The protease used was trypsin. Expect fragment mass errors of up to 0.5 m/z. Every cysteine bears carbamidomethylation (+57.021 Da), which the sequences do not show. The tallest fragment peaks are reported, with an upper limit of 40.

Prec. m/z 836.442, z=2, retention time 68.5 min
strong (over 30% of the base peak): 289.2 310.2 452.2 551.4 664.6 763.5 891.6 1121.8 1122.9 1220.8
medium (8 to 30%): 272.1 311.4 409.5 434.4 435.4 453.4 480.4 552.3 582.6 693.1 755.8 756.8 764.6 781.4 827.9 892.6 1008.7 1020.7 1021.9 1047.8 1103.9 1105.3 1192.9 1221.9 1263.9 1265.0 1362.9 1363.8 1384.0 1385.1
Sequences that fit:
1. CQYVTEKVLAAVYK, very strong, 99%
Molecular formula: C76H122N18O22S | Bonds covered: 10 of 13 | Stretches of unproven order: C1-Q2, L9-A10, Y13-K14
Identified fragments: 272.1 (b2-NH3); 289.2 (b2); 310.2 (y2); 409.5 (y3); 434.4 (b3-H2O); 435.4 (b3-NH3); 452.2 (b3); 453.4 (b3 13C); 480.4 (y4); 551.4 (b4 or y5); 664.6 (y6); 763.5 (y7); 764.6 (y7 13C); 781.4 (b6); 827.9 (precursor-H2O++); 891.6 (y8); 1008.7 (b8); 1020.7 (y9); 1021.9 (y9 13C); 1103.9 (b9-H2O or y10-H2O); 1121.8 (y10); 1122.9 (y10 13C); 1192.9 (b10); 1220.8 (y11); 1221.9 (y11 13C); 1263.9 (b11); 1265.0 (b11 13C); 1362.9 (b12); 1363.8 (b12 13C); 1384.0 (y12); 1385.1 (y12 13C)